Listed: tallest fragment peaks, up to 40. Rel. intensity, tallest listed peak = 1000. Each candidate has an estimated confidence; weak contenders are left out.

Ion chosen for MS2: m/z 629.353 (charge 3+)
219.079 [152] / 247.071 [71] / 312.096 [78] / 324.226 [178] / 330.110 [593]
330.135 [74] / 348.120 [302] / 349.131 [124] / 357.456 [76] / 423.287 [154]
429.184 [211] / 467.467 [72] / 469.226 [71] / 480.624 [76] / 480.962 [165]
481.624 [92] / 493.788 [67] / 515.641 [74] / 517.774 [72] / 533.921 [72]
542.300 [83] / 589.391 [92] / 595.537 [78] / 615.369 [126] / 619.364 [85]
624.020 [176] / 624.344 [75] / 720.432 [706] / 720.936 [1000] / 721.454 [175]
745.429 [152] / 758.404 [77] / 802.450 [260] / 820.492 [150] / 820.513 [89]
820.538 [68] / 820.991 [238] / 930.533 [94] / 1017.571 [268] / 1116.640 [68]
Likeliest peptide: DMTVPILVSK[Carbamidomethyl]PPVFTGK - 65%; or other - 35%
Ions assigned: 219.079 is a2, 247.071 is b2, 324.226 is internal PIL, 330.110 is b3-H2O, 348.120 is b3, 429.184 is b4-H2O, 542.300 is internal PPVFT, 615.369 is y11 2+, 720.432 is y13 2+, 720.936 is y13 2+ isotope, 745.429 is y7, 820.492 is y15 2+, 820.991 is y15 2+ isotope, 930.533 is y8, 1017.571 is y9, 1116.640 is y10

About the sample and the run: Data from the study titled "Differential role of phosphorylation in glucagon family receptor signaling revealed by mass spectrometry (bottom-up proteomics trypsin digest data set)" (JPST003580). The biological material was derived from Homo sapiens. Recorded for this sample: strain: FreeStyle 293-F; material: cells; treatment: vehicle (DMSO); time: 10 min. Digestion enzyme: trypsin.